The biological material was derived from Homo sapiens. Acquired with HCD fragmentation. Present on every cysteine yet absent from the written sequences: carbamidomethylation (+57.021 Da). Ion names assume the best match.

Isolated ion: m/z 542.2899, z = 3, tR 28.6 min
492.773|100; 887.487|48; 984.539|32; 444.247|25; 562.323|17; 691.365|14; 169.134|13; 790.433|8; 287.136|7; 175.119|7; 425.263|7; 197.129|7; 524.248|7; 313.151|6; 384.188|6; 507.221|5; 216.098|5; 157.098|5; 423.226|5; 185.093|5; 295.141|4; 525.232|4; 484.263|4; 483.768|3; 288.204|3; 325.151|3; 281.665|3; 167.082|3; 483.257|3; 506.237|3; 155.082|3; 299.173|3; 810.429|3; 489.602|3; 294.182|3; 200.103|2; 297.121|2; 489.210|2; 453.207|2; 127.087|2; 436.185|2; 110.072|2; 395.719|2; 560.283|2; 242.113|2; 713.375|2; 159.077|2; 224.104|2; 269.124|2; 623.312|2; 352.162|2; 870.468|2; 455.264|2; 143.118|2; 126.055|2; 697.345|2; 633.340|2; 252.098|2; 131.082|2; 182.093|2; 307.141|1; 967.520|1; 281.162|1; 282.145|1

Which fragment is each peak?
175.119 y1 +R, 288.204 y2 +L, 425.263 y3 +H, 562.323 y4 +H, 281.665 y4++, 691.365 y5 +E, 790.433 y6 +V, 395.719 y6++, 887.487 y7 +P, 444.247 y7++, 984.539 y8 +P, 492.773 y8++, 489.602 y13+++, 159.077 b2 +TG, 870.468 y7-NH3, 967.520 y8-NH3, 483.768 y8-H2O++, 484.263 y8-NH3++, 633.340 y11-NH3++, 325.151 b4-H2O, 453.207 b5-H2O, 524.248 b6-H2O, 525.232 b6-NH3, 623.312 b7-H2O, 131.082 a2, 127.087 internal-GP-CO, 155.082 internal-GP, 157.098 internal-PS-CO, 167.082 internal-PS-H2O, 169.134 internal-VP-CO, 185.093 internal-PS, 197.129 internal-VP, 200.103 internal-QA, 216.098 internal-SQ, 224.104 internal-GPS-H2O, 242.113 internal-GPS, 269.124 internal-SQA-H2O, 287.136 internal-SQA, 294.182 internal-VPP, 295.141 internal-PSQ-H2O, 299.173 internal-QAV, 313.151 internal-PSQ, 384.188 internal-PSQA, 423.226 internal-PPVE, 483.257 internal-PSQAV, 560.283 internal-PPVEH, 697.345 internal-PPVEHH, 713.375 internal-PVEHHL, 110.072 Imm-H

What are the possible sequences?
TGPSQAVPPVEHHLR
Certainty: very high, 99%